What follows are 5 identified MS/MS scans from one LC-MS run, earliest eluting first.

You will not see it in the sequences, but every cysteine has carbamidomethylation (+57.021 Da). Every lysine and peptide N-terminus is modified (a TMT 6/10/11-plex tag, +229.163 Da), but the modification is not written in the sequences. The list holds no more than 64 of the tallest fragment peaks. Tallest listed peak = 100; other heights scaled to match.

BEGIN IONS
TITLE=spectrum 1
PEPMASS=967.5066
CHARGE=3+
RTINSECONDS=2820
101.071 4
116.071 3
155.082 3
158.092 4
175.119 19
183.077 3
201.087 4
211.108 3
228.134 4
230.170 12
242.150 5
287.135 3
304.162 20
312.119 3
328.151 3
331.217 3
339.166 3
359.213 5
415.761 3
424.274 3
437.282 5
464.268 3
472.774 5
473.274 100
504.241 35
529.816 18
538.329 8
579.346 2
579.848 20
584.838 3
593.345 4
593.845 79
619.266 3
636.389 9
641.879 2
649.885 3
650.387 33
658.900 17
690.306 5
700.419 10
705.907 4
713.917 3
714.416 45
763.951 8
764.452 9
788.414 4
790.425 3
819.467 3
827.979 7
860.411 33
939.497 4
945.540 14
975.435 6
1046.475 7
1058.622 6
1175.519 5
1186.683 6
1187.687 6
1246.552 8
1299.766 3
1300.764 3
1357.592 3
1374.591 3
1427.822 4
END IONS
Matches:
  EKNDLQLQVQAEADGLADAEER (near certain)
Formula: C116[13C]8H204N32[15N]2O45 | Organism: Mus musculus | Termini: one end was not made by the enzyme | Order taken from the database: K2-N3, G15-L16, A19-E20
Assignments: 101.071 = immonium Q | 158.092 = y_1-NH3 | 175.119 = y_1 | 183.077 = int(AE-H2O) | 201.087 = int(AE) | 228.134 = int(QV) | 230.170 = whole tag | 242.150 = int(LQ) | 287.135 = y_2-NH3 | 304.162 = y_2 | 331.217 = a_1 | 359.213 = b_1 | 415.761 = b_3^2+ | 464.268 = b_4-H2O^2+ | 473.274 = b_4^2+ | 504.241 = y_4 | 529.816 = b_5^2+ | 584.838 = b_6-H2O^2+ | 593.845 = b_6^2+ | 619.266 = y_5 | 641.879 = b_7-NH3^2+ | 650.387 = b_7^2+ | 690.306 = y_6 | 700.419 = int(KNDL) | 705.907 = b_8-NH3^2+ | 714.416 = b_8^2+ | 763.951 = b_9^2+ | 764.452 = b_9^2+ 13C | 819.467 = b_10-NH3^2+ | 827.979 = b_10^2+ | 860.411 = y_8 | 945.540 = b_4 | 975.435 = y_9 | 1046.475 = y_10 | 1058.622 = b_5 | 1175.519 = y_11 | 1186.683 = b_6 | 1187.687 = b_6 13C | 1246.552 = y_12 | 1299.766 = b_7 | 1300.764 = b_7 13C | 1357.592 = y_13-NH3 | 1427.822 = b_8

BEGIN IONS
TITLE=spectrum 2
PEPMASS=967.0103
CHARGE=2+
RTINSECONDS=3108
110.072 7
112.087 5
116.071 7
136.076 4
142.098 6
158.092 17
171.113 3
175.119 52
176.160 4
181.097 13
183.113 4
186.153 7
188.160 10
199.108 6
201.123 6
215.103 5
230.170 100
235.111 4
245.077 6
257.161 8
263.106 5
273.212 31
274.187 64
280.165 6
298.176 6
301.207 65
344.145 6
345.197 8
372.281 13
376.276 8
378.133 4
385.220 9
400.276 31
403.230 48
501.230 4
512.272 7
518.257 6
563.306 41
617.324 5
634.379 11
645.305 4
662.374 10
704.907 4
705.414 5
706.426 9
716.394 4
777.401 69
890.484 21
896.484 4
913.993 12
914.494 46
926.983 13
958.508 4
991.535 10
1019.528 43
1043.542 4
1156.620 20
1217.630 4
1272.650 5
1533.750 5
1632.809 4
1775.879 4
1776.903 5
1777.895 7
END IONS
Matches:
  AVM(diox)VDLEPTVVDEVR (very likely)
Formula: C80[13C]4H142N19[15N]O29S | Organism: Mus musculus | Order taken from the database: P8-T9
Assignments: 112.087 = immonium R-NH3 | 158.092 = y_1-NH3 | 171.113 = int(PT-CO) | 175.119 = y_1 | 181.097 = int(PT-H2O) | 183.113 = int(TV-H2O) | 199.108 = int(PT) | 201.123 = int(TV) | 215.103 = int(VD) | 230.170 = whole tag | 235.111 = int(VM(diox)-CO) | 245.077 = int(DE) | 257.161 = y_2-NH3 | 263.106 = int(VM(diox)) | 273.212 = a_1 | 274.187 = y_2 | 280.165 = int(PTV-H2O) | 298.176 = int(PTV) | 301.207 = b_1 | 344.145 = int(VDE) | 372.281 = a_2 | 378.133 = int(M(diox)VD) | 385.220 = y_3-H2O | 400.276 = b_2 | 403.230 = y_3 | 501.230 = y_4-NH3 | 512.272 = int(PTVVD) | 518.257 = y_4 | 563.306 = b_3 | 617.324 = y_5 | 634.379 = a_4 | 662.374 = b_4 | 716.394 = y_6 | 777.401 = b_5 | 890.484 = b_6 | 896.484 = y_8-H2O | 914.494 = y_8 | 991.535 = a_7 | 1019.528 = b_7 | 1043.542 = y_9 | 1156.620 = y_10 | 1217.630 = b_9 | 1533.750 = y_13 | 1632.809 = y_14

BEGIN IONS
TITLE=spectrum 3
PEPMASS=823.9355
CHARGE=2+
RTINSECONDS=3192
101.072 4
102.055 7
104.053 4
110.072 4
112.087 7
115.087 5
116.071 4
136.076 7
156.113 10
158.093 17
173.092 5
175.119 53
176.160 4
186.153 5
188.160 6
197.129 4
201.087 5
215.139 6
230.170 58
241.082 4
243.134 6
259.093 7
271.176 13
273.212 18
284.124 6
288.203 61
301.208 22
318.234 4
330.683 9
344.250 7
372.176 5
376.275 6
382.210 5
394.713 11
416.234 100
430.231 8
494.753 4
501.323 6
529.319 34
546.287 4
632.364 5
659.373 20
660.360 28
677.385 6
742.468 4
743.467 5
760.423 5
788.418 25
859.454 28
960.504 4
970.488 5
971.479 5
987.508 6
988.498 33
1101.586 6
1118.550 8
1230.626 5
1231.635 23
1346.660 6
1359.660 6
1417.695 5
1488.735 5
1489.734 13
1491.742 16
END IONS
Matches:
  AN(deam)LMQAEIEELR (near certain)
Formula: C67[13C]4H120N17[15N]O24S | Organism: Mus musculus | Order taken from the database: none
Assignments: 101.072 = immonium Q | 102.055 = immonium E | 104.053 = immonium M | 112.087 = immonium R-NH3 | 158.093 = y_1-NH3 | 173.092 = int(AE-CO) | 175.119 = y_1 | 201.087 = int(AE) | 215.139 = int(EI-CO) | 230.170 = whole tag | 241.082 = int(EE-H2O) | 243.134 = int(EI) | 259.093 = int(EE) | 271.176 = y_2-NH3 | 273.212 = a_1 | 288.203 = y_2 | 301.208 = b_1 | 372.176 = int(EIE) | 394.713 = y_6^2+ | 416.234 = b_2 | 430.231 = y_7^2+ | 501.323 = a_3 | 529.319 = b_3 | 546.287 = y_4 | 632.364 = a_4 | 659.373 = y_5 | 660.360 = b_4 | 760.423 = a_5 | 788.418 = b_5 | 859.454 = b_6 | 960.504 = a_7 | 970.488 = b_7-H2O | 971.479 = b_7-NH3 | 987.508 = y_8 | 988.498 = b_7 | 1101.586 = b_8 | 1118.550 = y_9 | 1230.626 = b_9 | 1231.635 = y_10 | 1346.660 = y_11 | 1359.660 = b_10

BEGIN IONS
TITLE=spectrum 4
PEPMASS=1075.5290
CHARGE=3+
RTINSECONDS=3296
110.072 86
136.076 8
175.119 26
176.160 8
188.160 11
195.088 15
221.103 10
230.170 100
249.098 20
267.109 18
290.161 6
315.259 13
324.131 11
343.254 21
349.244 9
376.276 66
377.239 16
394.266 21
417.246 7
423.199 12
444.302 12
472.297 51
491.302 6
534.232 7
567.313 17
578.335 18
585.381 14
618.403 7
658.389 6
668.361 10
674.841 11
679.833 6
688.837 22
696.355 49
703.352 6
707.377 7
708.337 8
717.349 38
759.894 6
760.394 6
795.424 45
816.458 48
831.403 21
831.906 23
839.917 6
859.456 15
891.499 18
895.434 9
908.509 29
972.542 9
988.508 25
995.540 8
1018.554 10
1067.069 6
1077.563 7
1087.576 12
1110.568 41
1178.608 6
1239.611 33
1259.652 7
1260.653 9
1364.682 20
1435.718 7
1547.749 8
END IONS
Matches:
  FW(kyn)EVISDEHGIDQAGGYVGDSALQLER (very likely)
Formula: C139[13C]4H215N36[15N]O48 | Organism: Mus musculus | Order taken from the database: I11-D12, G15-Y17, G19-D20, S21-A22, L23-Q24, L25-E26
Assignments: 110.072 = immonium H | 136.076 = immonium Y | 175.119 = y_1 | 195.088 = int(HG) | 230.170 = whole tag | 249.098 = int(EH-H2O) | 267.109 = int(EH) | 324.131 = int(EHG) | 349.244 = a_1 | 377.239 = b_1 | 417.246 = y_3 | 423.199 = int(HGID) | 567.313 = b_2 | 658.389 = y_5 | 668.361 = a_3 | 679.833 = b_9-H2O^2+ | 688.837 = b_9^2+ | 696.355 = b_3 | 708.337 = b_10-H2O^2+ | 717.349 = b_10^2+ | 795.424 = b_4 | 816.458 = y_7 | 831.403 = b_12^2+ | 831.906 = b_12^2+ 13C | 895.434 = b_13^2+ | 908.509 = b_5 | 988.508 = y_9 | 995.540 = b_6 | 1087.576 = y_10 | 1110.568 = b_7 | 1239.611 = b_8 | 1364.682 = y_13 | 1435.718 = y_14

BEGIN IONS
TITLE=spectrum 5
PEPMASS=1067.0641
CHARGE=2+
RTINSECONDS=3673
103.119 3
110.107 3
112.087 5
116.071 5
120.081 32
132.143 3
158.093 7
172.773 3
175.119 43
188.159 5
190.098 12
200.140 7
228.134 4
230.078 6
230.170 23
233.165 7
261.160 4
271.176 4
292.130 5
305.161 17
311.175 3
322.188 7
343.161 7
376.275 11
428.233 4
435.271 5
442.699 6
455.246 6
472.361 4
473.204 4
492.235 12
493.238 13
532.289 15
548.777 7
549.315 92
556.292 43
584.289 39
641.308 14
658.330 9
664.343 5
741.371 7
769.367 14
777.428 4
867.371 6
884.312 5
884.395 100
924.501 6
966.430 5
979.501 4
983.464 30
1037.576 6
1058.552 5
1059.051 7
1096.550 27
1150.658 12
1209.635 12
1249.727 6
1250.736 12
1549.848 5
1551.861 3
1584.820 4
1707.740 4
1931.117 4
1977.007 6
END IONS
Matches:
  D(-h2o)QEGQDVLLFIDNIFR (very likely)
Formula: C94[13C]4H150N23[15N]O29 | Organism: Mus musculus | Order taken from the database: D1-Q2
Assignments: 112.087 = immonium R-NH3 | 120.081 = immonium F | 158.093 = y_1-NH3 | 175.119 = y_1 | 200.140 = int(NI-CO) | 228.134 = int(NI) | 230.078 = int(DN) | 230.170 = whole tag | 233.165 = int(LF-CO) | 261.160 = int(LF) | 305.161 = y_2-NH3 | 322.188 = y_2 | 343.161 = int(QDV) | 435.271 = y_3 | 455.246 = b_2 | 532.289 = y_4-NH3 | 549.315 = y_4 | 556.292 = a_3 | 584.289 = b_3 | 641.308 = b_4 | 664.343 = y_5 | 741.371 = a_5 | 769.367 = b_5 | 777.428 = y_6 | 867.371 = b_6-NH3 | 884.395 = b_6 | 924.501 = y_7 | 966.430 = b_7-NH3 | 983.464 = b_7 | 1037.576 = y_8 | 1058.552 = p-NH3^2+ | 1059.051 = p-NH3^2+ 13C | 1096.550 = b_8 | 1150.658 = y_9 | 1209.635 = b_9 | 1249.727 = y_10 | 1549.848 = y_13 | 1584.820 = b_12

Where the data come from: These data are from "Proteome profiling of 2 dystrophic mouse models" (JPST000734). Sample organism: Mus musculus. The sample: strain: C57BL/6 background; material: tibialis anterior muscle; health: mixed: healthy and Duchenne muscular dystrophy models; time: 80 weeks of age; multiplexed genotypes: wild type, mdx, mdx52 (3 mice each); fraction: IEF fraction 14. Protease: trypsin. Fragmentation: HCD; instrument: Q Exactive.